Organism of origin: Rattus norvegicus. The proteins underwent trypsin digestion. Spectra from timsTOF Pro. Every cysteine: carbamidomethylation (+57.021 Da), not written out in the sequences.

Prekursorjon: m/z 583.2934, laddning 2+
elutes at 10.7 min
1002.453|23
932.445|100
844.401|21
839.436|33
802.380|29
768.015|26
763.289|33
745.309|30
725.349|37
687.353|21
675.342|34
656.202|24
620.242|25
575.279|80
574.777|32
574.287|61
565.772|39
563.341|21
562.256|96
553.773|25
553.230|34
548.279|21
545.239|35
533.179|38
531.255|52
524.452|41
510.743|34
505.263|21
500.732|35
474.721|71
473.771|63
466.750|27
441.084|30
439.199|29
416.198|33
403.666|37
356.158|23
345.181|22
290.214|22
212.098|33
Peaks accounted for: 562.256 = b(4), 675.342 = b(5), 932.445 = b(7), 345.181 = y(3)-NH3, 844.401 = y(7)-H2O, 416.198 = b(3)-NH3, 545.239 = b(4)-NH3, 1002.453 = b(8)-NH3, 574.287 = precursor-H2O^2, 574.777 = precursor-NH3^2
Peptide matches:
1. FREEIEQSK - probable, 90%
Calculated mass: 1164.5775 Da | Bonds covered: 3 of 8 | Taxon: Rattus norvegicus | Neutral mass: 1164.572 Da | Stretches of unproven order: F1-E4, E6-Q7, S8-K9